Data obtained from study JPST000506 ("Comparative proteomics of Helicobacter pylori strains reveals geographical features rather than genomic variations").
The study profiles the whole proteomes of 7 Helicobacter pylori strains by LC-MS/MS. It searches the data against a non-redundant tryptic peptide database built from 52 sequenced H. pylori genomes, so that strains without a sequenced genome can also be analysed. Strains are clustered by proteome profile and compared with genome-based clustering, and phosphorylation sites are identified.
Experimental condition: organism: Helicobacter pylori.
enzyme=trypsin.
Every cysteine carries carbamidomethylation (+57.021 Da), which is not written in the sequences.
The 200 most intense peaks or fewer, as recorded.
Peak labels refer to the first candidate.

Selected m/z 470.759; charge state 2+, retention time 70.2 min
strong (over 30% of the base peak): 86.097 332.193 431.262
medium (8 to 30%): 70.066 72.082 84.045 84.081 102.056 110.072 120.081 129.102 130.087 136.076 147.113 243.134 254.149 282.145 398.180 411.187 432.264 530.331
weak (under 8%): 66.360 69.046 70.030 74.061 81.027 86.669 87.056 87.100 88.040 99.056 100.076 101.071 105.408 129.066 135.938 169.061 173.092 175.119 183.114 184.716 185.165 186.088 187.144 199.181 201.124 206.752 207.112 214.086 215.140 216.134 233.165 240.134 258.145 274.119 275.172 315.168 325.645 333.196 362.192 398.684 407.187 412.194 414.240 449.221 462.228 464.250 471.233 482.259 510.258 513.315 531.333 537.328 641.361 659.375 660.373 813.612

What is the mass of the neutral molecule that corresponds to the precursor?
By the relation M = (m/z − 1.00728) × 2, M is 939.503 Da.

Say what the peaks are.
147.113 y1, 275.172 y2, 332.193 y3, 431.262 y4, 216.134 y4++, 530.331 y5, 659.375 y6, 169.061 b2, 282.145 b3, 411.187 b4, 510.258 b5, 129.102 y1-H2O, 130.087 y1-NH3, 258.145 y2-NH3, 315.168 y3-NH3, 414.240 y4-NH3, 641.361 y6-H2O, 84.045 a1, 254.149 a3, 482.259 a5, 186.088 internal-GQ, 215.140 internal-LE-CO, 243.134 internal-LE, 72.082 Imm-V, 84.081 Imm-K-NH3, 86.097 Imm-L/I, 101.071 Imm-Q, 102.056 Imm-E, 87.100 Imm-L/I isotope, 333.196 y3 isotope, 412.194 b4 isotope, 432.264 y4 isotope, 531.333 y5 isotope, 660.373 y6 isotope

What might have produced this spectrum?
(pyro)-QGLEVVGQK
Confidence in the match: confident